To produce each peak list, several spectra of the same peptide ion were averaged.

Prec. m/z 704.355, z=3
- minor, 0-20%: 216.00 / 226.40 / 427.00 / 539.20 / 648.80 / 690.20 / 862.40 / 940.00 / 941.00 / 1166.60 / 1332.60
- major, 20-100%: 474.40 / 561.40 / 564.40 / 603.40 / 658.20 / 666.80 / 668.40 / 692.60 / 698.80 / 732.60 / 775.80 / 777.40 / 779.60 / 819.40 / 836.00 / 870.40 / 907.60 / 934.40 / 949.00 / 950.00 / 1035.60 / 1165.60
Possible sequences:
- SKPKPLQPAEEESESTEPK - 0.99
PTMs: none; Share of listed intensity explained: 57%; Backbone bonds with an ion: 11 of 18; Residues the ladder does not order: S1-K2, P3-K4, P5-Q7, P8-E10, P18-K19
Interpreted peaks:
b7+ 779.60
b17++ 934.40
y7+ 777.40
y12++ 666.80
y15++ 836.00
precursor-H2O+++ 698.80
b14++ 775.80
b11++ 603.40
y5+ 561.40
b16++ 870.40
y4+ 474.40
y9+ 1035.60
b15++ 819.40
b10++ 539.20
y12+ 1332.60
b2+ 216.00
y6+ 690.20
y2-H2O+ 226.40

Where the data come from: The specimen is from Danio rerio. Precursors were fragmented using CID. Fragment masses are of low resolution, good to about 0.5 m/z.